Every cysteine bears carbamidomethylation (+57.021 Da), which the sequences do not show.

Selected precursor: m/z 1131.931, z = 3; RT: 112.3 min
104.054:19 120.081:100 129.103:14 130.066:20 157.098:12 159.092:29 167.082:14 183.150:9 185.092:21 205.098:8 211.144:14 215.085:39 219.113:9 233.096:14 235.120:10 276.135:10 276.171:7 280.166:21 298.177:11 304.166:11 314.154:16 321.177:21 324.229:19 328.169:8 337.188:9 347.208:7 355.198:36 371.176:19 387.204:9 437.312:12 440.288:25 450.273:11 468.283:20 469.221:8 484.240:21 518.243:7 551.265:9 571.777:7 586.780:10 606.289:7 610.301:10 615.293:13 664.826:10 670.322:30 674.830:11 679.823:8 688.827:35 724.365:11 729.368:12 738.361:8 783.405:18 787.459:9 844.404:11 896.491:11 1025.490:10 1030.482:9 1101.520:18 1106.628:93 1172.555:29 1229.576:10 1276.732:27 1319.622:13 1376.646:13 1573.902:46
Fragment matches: immonium M at 104.054 | immonium F at 120.081 | y1-18 at 129.103 | internal-GV at 157.098 | immonium W at 159.092 | internal-SP-18 at 167.082 | internal-LP-28 at 183.150 | internal-SP at 185.092 | internal-FG at 205.098 | internal-LP at 211.144 | internal-MT-18 at 215.085 | internal-AF at 219.113 | internal-MT at 233.096 | internal-PH at 235.120 | internal-AFG at 276.135 | internal-LPS-18 at 280.166 | internal-LPS at 298.177 | a3 at 304.166 | b3-18 at 314.154 | y3 at 321.177 | internal-IPL at 324.229 | internal-PSIG at 355.198 | internal-IPLL at 437.312 | internal-PSIGI at 468.283 | b4 at 469.221 | y4 at 484.240 | b9^2 at 551.265 | b10^2 at 586.780 | internal-PHFLD at 610.301 | y5 at 670.322 | b12-18^2 at 679.823 | b12^2 at 688.827 | b6 at 729.368 | b13^2 at 738.361 | y6 at 783.405 | y14^2 at 787.459 | b7 at 844.404 | y7 at 896.491 | b8 at 1030.482 | b9 at 1101.520 | y9 at 1106.628 | b10 at 1172.555 | y11 at 1276.732 | b11 at 1319.622 | b12 at 1376.646 | y14 at 1573.902
Best match: FSPHFLDWAAFGVMTLPSIGIPLLLWYSSK
Confidence in the match: 99%
Lower-ranked matches: none close
Monoisotopic mass: 3392.7672 Da
Matched intensity: 82%
Cleavages seen: 17 of 29
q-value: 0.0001
Observed mass: 3392.771 Da

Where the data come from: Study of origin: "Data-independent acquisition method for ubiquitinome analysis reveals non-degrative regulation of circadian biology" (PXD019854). The sample was prepared from Homo sapiens. Sample conditions: strain: U2OS; material: cells; treatment: MG132 (proteasome inhibitor); dose: 10 µM; time: 4 h; medium: DMEM with 10% fetal bovine serum; extract: diGly (K-ε-GG) antibody enrichment; fraction: pool P1. Protein digestion was performed with trypsin. Acquisition details: instrument Q Exactive, fragmentation HCD.